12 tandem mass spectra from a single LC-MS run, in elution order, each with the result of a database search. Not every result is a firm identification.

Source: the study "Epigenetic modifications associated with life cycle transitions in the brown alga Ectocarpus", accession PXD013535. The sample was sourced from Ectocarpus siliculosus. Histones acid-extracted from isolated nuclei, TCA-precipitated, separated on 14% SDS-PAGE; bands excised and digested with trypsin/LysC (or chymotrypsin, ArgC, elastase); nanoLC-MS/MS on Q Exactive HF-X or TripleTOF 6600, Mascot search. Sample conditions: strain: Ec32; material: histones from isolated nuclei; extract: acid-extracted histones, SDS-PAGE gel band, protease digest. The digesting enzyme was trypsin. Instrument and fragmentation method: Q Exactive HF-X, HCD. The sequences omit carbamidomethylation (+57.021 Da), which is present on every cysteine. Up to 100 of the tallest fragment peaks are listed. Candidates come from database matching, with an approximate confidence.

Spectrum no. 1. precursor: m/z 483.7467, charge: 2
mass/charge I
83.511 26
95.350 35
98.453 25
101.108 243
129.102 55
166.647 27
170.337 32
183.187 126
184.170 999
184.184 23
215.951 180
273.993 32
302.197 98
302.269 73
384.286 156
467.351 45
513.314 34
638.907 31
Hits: unknown

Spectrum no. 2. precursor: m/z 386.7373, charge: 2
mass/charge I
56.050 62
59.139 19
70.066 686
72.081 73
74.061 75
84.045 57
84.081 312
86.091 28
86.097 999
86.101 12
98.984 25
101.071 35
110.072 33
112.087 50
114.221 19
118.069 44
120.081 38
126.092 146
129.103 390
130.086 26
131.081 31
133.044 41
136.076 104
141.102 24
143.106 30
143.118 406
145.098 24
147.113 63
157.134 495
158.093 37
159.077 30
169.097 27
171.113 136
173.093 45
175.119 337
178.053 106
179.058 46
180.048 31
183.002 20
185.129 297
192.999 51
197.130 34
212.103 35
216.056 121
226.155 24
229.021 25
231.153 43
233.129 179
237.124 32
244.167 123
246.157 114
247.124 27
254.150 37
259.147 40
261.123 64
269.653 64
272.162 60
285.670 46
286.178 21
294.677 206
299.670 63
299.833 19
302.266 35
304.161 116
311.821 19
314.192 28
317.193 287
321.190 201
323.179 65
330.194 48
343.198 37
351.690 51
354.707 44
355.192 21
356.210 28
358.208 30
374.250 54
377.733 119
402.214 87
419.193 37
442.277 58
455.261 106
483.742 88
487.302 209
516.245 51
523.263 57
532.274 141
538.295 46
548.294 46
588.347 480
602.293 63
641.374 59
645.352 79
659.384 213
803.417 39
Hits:
* IASALAAR (prob. 0.45)
* LASAIAAR (prob. 0.45)
* another sequence or form (prob. 0.10)
Fragment matches (top candidate): 86.097 L/I immonium, 112.087 R-NH3 immonium, 131.081 internal AS-CO, 157.134 a2, 158.093 y1-NH3, 159.077 internal AS, 175.119 y1, 185.129 b2, 244.167 a3, 246.157 y2, 254.150 b3-H2O, 272.162 b3, 285.670 y6-H2O++, 294.677 y6++, 317.193 y3, 321.190 y7-H2O++, 330.194 y7++, 343.198 b4, 377.733 p-H2O++, 588.347 y6, 641.374 y7-H2O, 659.384 y7

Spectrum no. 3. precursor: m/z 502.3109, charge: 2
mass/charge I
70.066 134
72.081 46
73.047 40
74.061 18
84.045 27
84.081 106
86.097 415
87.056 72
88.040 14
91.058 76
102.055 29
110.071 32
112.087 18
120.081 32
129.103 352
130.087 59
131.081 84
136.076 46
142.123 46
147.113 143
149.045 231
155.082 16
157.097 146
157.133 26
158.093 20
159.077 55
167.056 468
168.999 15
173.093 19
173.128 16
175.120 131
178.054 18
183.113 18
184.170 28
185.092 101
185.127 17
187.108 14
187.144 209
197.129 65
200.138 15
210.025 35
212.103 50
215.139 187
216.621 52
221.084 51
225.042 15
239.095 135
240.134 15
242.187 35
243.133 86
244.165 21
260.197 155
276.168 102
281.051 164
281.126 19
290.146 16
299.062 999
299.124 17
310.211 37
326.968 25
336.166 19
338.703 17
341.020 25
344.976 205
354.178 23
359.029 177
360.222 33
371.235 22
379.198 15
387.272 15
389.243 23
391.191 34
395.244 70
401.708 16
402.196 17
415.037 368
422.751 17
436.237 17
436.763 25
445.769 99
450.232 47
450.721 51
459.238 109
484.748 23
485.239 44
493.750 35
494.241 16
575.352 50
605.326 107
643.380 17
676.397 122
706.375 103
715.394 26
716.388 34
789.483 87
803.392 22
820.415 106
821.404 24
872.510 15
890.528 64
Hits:
* ITLTSKNVK (prob. 0.90)
Bonds covered: 6 of 8
Fragment matches: 72.081 V immonium, 74.061 T immonium, 84.081 K-NH3 immonium, 86.097 L/I immonium, 87.056 N immonium, 129.103 y1-H2O, 130.087 y1-NH3, 147.113 y1, 187.144 a2, 197.129 b2-H2O, 215.139 b2, 310.211 b3-H2O, 338.703 y6++, 360.222 y3, 395.244 y7++, 436.763 y8-H2O++, 445.769 y8++, 575.352 y5, 676.397 y6, 789.483 y7, 872.510 y8-H2O, 890.528 y8

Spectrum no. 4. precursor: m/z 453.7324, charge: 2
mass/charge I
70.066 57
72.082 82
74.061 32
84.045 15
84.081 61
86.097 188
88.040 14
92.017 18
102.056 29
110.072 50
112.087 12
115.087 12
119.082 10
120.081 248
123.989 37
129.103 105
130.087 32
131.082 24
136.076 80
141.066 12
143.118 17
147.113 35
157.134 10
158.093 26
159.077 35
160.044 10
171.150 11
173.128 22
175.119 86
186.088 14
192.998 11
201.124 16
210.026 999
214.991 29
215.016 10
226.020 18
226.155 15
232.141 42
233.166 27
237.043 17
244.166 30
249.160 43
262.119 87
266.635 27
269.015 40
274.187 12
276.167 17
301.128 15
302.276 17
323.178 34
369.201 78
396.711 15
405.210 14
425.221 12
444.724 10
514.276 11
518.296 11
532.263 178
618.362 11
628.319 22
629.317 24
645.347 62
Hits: unknown

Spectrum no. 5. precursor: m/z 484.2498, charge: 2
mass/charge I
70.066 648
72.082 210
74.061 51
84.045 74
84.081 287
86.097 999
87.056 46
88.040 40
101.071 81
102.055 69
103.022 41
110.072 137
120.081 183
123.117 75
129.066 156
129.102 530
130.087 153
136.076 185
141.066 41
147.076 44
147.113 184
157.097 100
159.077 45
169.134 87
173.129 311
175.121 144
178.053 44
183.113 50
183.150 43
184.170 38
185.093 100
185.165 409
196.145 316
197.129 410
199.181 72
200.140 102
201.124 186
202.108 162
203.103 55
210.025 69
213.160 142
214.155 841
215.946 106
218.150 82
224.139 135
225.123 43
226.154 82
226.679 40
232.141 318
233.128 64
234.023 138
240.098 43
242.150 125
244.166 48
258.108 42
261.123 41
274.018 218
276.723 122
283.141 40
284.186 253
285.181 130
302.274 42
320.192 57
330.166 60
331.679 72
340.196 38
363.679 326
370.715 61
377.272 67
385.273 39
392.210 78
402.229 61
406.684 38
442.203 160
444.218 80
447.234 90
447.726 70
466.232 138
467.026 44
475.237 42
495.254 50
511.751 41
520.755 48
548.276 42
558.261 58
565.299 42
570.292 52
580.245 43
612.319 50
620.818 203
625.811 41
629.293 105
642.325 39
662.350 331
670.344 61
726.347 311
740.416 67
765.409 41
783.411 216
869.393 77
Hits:
* QIPYTM(+15.99)AK (prob. 0.75)
* another sequence or form (prob. 0.25)
Fragment matches: 70.066 P immonium, 74.061 T immonium, 84.045 Q-NH3 immonium, 84.081 K-NH3 immonium, 86.097 L/I immonium, 101.071 a1, 129.102 y1-H2O, 130.087 y1-NH3, 136.076 Y immonium, 147.113 y1, 200.140 y2-H2O, 201.124 y2-NH3, 214.155 a2, 218.150 y2, 224.139 b2-H2O, 225.123 b2-NH3, 242.150 b2, 331.679 y6-CH4SO++, 363.679 y6++, 466.232 y4, 475.237 p-H2O++, 565.299 y5-CH4SO, 580.245 internal PYTM(+15.99)A, 629.293 y5, 662.350 y6-CH4SO, 726.347 y6

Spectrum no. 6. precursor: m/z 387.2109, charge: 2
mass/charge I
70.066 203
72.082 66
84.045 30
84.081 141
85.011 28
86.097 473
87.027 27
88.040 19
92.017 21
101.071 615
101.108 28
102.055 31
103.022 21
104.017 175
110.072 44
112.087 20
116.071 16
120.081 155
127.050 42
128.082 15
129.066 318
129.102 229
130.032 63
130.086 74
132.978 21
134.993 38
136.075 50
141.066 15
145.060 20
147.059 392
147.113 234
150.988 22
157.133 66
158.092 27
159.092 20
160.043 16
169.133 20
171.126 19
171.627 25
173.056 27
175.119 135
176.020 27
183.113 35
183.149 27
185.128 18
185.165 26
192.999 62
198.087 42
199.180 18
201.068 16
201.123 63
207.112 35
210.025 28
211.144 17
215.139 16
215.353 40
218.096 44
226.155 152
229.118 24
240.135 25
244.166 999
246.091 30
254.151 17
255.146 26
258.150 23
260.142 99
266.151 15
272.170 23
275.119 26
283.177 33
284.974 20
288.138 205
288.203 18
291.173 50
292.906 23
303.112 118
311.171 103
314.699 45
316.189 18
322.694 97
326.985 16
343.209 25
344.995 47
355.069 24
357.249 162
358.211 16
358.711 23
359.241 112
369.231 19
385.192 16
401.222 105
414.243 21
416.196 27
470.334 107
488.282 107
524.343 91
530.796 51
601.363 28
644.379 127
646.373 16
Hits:
* GDLEALR (prob. 0.70)
* another sequence or form (prob. 0.30)
Fragment matches: 84.045 E-H2O immonium, 86.097 L/I immonium, 88.040 D immonium, 102.055 E immonium, 112.087 R-NH3 immonium, 145.060 a2, 158.092 y1-NH3, 173.056 b2, 175.119 y1, 288.203 y2, 359.241 y3, 488.282 y4, 601.363 y5

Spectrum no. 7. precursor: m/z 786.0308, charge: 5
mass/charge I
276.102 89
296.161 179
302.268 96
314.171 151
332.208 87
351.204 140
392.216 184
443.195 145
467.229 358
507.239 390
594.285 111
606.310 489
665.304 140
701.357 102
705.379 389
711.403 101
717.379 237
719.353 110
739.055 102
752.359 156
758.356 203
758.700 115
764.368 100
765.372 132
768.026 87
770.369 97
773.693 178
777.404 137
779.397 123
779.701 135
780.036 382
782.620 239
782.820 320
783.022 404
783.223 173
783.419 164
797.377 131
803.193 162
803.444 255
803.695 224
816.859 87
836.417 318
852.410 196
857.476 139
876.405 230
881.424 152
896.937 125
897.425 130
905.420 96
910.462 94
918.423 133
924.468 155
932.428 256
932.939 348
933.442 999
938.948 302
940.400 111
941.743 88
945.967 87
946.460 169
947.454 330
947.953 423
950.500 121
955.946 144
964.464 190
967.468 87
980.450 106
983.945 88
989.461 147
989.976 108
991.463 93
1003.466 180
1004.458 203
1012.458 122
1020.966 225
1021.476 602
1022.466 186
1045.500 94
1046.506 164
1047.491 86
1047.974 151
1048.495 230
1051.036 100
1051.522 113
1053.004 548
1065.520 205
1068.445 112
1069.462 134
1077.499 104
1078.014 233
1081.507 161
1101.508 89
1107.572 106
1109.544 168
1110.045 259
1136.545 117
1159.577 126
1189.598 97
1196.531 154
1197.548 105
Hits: no reliable match

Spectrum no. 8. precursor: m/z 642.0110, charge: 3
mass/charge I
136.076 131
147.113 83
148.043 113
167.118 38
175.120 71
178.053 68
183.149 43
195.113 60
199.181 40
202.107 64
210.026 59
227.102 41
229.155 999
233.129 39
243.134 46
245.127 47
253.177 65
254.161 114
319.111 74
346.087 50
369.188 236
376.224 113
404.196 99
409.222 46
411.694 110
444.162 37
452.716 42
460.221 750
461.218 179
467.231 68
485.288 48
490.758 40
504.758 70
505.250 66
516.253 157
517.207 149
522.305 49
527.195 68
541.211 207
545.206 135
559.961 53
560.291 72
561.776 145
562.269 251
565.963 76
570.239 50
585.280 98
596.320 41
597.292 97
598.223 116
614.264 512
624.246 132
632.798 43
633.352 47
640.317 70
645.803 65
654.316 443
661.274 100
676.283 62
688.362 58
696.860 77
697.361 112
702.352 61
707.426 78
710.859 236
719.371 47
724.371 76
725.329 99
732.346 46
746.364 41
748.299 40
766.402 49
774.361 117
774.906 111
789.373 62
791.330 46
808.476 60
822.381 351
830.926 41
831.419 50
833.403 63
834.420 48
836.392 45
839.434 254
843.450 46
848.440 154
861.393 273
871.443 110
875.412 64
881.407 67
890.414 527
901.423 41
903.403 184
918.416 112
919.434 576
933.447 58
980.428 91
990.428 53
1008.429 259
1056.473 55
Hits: unassigned

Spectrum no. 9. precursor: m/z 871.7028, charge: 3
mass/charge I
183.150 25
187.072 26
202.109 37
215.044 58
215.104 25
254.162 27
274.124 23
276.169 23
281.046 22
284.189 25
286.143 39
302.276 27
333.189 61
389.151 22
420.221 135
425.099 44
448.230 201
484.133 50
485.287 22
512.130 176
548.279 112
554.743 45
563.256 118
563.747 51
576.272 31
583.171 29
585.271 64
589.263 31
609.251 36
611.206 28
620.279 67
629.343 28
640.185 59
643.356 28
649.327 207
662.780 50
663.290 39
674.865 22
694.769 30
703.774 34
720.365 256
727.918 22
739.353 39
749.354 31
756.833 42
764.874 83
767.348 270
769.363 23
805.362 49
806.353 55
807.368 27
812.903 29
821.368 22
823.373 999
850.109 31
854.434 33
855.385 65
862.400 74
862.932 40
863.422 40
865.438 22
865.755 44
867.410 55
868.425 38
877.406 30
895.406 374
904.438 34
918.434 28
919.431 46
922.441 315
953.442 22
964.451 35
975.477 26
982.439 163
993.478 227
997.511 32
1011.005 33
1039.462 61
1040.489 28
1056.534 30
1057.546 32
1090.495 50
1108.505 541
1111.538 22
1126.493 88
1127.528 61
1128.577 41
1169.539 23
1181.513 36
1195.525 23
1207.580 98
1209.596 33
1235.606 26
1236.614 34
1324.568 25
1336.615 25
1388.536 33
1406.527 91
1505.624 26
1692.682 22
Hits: no reliable match

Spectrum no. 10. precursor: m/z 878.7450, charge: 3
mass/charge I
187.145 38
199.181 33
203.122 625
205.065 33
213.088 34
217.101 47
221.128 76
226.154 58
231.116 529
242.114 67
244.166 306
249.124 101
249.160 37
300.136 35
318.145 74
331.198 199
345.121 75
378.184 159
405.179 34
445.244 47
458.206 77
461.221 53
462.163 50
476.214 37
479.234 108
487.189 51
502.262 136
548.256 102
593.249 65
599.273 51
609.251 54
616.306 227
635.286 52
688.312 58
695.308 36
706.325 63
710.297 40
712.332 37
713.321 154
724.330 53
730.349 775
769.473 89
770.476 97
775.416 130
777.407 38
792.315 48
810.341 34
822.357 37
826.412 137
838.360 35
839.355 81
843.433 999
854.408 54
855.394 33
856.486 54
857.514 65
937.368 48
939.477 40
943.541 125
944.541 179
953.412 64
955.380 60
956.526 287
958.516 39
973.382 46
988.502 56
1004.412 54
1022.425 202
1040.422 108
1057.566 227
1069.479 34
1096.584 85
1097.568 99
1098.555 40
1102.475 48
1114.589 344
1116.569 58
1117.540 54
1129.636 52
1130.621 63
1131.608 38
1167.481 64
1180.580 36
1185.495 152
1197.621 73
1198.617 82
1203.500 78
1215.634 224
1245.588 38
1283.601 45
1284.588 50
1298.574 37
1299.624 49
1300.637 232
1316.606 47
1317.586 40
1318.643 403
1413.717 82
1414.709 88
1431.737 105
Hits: no confident match

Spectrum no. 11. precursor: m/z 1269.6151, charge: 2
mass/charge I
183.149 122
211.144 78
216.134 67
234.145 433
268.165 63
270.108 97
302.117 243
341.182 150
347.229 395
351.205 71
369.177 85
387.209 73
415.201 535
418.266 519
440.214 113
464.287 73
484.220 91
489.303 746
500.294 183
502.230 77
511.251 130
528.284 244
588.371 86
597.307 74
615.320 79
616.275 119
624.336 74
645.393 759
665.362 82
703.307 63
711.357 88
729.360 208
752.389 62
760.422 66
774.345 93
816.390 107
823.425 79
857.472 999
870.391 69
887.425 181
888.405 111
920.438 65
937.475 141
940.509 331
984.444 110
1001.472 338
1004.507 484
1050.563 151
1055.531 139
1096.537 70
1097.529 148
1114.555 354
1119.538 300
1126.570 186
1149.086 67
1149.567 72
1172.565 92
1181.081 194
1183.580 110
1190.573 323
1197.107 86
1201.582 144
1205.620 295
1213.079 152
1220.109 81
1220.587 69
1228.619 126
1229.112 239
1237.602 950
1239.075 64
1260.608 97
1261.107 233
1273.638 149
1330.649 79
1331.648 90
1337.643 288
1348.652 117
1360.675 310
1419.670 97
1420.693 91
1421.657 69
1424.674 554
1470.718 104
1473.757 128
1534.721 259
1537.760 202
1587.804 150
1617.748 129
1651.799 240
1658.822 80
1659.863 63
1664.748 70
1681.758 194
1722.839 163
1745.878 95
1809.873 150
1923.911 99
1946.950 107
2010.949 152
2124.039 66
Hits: unknown

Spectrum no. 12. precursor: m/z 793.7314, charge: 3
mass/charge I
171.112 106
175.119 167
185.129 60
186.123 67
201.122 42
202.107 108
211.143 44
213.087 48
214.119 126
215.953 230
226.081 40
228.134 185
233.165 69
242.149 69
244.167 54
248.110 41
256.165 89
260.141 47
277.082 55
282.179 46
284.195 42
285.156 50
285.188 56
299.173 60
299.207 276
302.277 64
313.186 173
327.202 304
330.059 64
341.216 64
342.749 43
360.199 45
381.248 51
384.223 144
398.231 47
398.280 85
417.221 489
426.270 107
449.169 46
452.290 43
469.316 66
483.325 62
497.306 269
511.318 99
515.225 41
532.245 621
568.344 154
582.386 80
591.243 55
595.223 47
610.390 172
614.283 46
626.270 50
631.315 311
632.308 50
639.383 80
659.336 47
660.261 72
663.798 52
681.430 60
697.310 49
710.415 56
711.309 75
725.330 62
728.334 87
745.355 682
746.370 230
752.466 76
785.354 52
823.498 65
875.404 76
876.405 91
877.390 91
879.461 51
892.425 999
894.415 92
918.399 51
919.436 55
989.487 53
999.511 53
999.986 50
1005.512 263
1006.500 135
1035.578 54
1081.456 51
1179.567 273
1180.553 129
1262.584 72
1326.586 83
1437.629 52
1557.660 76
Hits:
* LGGVVAIAAATE(+14.02)M(+15.99)CLFNVDGGQR (prob. 0.99)
Bonds covered: 17 of 22
Fragment matches: 171.112 b2, 175.119 y1, 185.129 internal AI, 186.123 internal NV-CO, 214.119 internal NV, 228.134 b3, 256.165 internal GVV, 284.195 internal VAI, 299.207 a4, 313.186 internal GGVV, 327.202 b4, 360.199 y3, 417.221 y4, 426.270 b5, 469.316 a6, 497.306 b6, 515.225 y5-NH3, 532.245 y5, 610.390 b7, 614.283 y6-NH3, 631.315 y6, 681.430 b8, 745.355 y7, 752.466 b9, 823.498 b10, 875.404 y8-NH3, 876.405 y16-H2O++, 892.425 y8, 1005.512 y9, 1437.629 y12-H2O